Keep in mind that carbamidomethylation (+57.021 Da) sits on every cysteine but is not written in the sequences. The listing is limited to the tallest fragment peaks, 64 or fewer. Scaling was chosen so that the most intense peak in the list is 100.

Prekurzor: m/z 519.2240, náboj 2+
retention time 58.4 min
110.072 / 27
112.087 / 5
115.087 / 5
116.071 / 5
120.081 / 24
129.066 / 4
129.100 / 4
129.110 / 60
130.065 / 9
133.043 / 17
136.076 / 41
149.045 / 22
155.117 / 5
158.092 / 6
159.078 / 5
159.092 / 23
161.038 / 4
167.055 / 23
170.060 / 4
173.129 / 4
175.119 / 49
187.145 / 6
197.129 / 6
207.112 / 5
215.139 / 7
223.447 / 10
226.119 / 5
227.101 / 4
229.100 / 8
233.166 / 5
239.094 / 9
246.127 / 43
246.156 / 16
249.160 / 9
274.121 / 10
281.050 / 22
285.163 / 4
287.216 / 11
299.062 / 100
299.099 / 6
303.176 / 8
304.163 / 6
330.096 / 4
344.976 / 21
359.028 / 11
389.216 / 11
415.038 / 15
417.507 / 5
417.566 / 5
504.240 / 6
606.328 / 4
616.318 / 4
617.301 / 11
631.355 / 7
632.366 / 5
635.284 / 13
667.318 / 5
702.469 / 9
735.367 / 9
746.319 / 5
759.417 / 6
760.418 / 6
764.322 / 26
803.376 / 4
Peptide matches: {"CLEMDVDR": "high, 99%"}
Modifications: only the fixed ones
Formula: C40H68N12O16S2
Precursor mass error: +1.6 ppm
Share of listed intensity explained: 23%
Protein: Serine/threonine-protein kinase PAK 3 (PAK3, O75914)
Protein's organism: Homo sapiens
Neutral mass: 1036.433 Da
Order taken from the database: C1-L2, V6-D7
Peak assignments: imm. R-NH3 = 112.087; a1 = 133.043; y1-NH3 = 158.092; y1 = 175.119; a2 = 246.127; b2 = 274.121; y3 = 389.216; y4 = 504.240; y5 = 635.284; y6-H2O = 746.319; y6 = 764.322

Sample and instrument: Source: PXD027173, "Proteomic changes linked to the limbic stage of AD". Sample from Homo sapiens. Experimental condition: material: brain tissue, entorhinal cortex; clinical group: Alzheimer's disease (Braak stage III-IV); extract: NAS-d3 chemical acetylation, unenriched peptides (global proteome and acetylome). The protein sample was treated with trypsin for digestion. Precursors were fragmented using HCD; instrument: Q Exactive HF.